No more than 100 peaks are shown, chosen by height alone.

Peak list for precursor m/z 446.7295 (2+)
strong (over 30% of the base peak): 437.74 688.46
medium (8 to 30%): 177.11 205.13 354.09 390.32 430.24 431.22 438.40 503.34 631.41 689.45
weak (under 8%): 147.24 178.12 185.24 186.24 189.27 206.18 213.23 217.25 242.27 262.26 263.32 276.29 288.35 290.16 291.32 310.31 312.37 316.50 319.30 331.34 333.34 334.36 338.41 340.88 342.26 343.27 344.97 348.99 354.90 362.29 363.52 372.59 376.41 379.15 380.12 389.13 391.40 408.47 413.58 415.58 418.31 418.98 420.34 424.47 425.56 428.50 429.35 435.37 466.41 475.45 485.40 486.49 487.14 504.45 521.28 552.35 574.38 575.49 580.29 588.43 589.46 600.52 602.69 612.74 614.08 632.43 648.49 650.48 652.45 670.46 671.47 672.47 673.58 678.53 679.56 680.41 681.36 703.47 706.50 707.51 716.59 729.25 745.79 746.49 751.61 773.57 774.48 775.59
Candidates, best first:
1) GFGGALNEK, 99%
PTMs: none
Elemental formula: C39H61N11O13
Calculated mass: 891.4450 Da
Mass error: -0.7 ppm
Explained intensity: 63%
Fragment matches: 177.11 (a2) | 205.13 (b2) | 262.26 (b3) | 276.29 (y2) | 319.30 (b4) | 362.29 (a5) | 390.32 (y3) | 391.40 (y3 M+1) | 437.74 (precursor-H2O^2+) | 503.34 (y4 or b6) | 574.38 (y5) | 575.49 (y5 M+1) | 631.41 (y6) | 632.43 (y6 M+1) | 688.46 (y7) | 689.45 (y7 M+1)

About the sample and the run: Species in the dataset: Bathymodiolus thermophilus and Bathymodiolus azoricus. Recorded for this sample: material: gill tissue. Digestion: trypsin. Fragment m/z values are accurate only to about 0.5.